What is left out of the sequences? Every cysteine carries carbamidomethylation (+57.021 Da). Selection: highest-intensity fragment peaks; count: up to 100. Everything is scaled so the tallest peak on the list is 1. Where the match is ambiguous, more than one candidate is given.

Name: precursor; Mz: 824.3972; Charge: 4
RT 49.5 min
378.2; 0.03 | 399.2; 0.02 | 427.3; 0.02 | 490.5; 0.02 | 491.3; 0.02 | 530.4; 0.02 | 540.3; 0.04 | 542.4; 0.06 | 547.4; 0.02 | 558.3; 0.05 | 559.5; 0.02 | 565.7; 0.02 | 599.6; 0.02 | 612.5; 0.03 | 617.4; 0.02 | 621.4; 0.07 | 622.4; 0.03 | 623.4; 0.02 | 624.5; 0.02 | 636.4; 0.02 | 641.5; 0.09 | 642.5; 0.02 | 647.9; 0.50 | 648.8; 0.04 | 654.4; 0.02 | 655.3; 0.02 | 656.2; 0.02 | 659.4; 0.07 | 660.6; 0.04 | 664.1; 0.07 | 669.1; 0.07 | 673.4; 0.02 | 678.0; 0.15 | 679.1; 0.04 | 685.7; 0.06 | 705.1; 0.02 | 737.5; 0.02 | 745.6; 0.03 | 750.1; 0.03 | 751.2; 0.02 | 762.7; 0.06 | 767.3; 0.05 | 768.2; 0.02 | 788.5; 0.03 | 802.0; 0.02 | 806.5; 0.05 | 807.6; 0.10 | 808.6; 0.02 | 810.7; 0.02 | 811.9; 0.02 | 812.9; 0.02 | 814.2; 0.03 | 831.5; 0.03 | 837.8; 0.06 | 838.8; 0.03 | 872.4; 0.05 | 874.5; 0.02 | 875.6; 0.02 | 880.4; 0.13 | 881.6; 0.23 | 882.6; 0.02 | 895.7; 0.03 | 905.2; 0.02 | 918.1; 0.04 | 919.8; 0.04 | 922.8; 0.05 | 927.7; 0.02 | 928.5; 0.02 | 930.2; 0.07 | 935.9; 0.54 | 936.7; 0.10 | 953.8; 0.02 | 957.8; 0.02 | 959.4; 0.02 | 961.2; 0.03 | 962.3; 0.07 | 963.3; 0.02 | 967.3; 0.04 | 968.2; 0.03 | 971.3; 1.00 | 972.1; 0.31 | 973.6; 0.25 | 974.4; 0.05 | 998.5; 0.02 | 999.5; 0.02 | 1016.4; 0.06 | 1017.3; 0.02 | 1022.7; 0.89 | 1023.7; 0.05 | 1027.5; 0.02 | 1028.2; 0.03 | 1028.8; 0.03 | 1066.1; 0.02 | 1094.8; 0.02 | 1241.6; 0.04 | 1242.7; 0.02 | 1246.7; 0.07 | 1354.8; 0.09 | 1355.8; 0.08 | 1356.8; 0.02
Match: TEFLYMGRDQLPTEDEQFDAYKTVLER, 99%
Elemental formula: C146H220N36O49S; Precursor mass error: +1.4 ppm; From protein: Phosphoenolpyruvate-protein phosphotransferase (ptsI, P08838); Location: 297-323; Taxon: Bacillus subtilis; Residues the ladder does not order: T1-F3, Y5-L11, P12-E14, D15-Y21, K22-R27
Labelled peaks: y6 745.6 | y13²⁺ 807.6 | y16²⁺ +PTE 971.3 | y16³⁺ 647.9 | y23³⁺ 935.9 | y24³⁺ +L 973.6 | b3 +TEF 378.2 | b4 +L 491.3 | b11 1354.8 | b11²⁺ 678.0 | b11 isotope 1355.8

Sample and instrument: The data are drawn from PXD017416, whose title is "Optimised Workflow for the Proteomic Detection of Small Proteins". The sample analysed here came from Bacillus subtilis subsp. subtilis str. 168. Conditions of this sample: strain: 168 trp+; material: cells (intracellular proteins); extract: Arg-C digest; method: LTQ Orbitrap Elite, CID. MS2 fragmentation method: CID. Fragment masses are of low resolution, good to about 0.5 m/z.